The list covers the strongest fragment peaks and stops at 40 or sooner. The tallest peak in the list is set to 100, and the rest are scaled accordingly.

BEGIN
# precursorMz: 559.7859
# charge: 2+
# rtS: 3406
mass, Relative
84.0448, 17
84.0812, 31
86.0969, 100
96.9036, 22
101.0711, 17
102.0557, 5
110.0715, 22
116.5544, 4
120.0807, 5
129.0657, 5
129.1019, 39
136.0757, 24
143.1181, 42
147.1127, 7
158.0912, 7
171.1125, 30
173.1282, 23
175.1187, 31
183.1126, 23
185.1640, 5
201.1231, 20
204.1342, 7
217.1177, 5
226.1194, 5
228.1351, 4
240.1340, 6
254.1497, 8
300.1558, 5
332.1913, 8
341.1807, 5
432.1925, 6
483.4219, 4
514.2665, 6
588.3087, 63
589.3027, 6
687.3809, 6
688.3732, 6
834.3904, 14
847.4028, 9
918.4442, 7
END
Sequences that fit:
1) VTAC[Carbamidomethyl]VPSQTR (99%)
PTMs: carbamidomethylation on C4; Molecular formula: C45H79N15O16S; Error: +2.0 ppm; Matched intensity: 36%; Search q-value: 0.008; Measured neutral mass: 1117.557 Da
Labelled peaks: 84.04 -> imm Q-NH3, 101.07 -> imm Q, 158.09 -> y1-NH3, 173.13 -> a2, 175.12 -> y1, 183.11 -> b2-H2O, 201.12 -> b2, 254.15 -> b3-H2O, 432.19 -> b4, 588.31 -> y5, 687.38 -> y6, 847.40 -> y7, 918.44 -> y8

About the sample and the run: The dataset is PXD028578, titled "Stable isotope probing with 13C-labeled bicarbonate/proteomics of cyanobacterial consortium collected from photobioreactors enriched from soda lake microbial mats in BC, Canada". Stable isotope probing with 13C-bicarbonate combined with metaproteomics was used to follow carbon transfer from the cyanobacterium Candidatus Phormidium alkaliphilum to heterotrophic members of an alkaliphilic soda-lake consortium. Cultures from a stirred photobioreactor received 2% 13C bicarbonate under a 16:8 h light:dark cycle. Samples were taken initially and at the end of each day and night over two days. Recorded for this sample: organism: cyanobacterial consortium (Candidatus Phormidium alkaliphilum with heterotrophic bacteria); material: cell pellet; treatment: 13C-bicarbonate (2% 13C); setting: stirred photobioreactor, 16:8 h light:dark. Proteolytic enzyme: trypsin. Mass spectrometer Q Exactive, fragmentation HCD.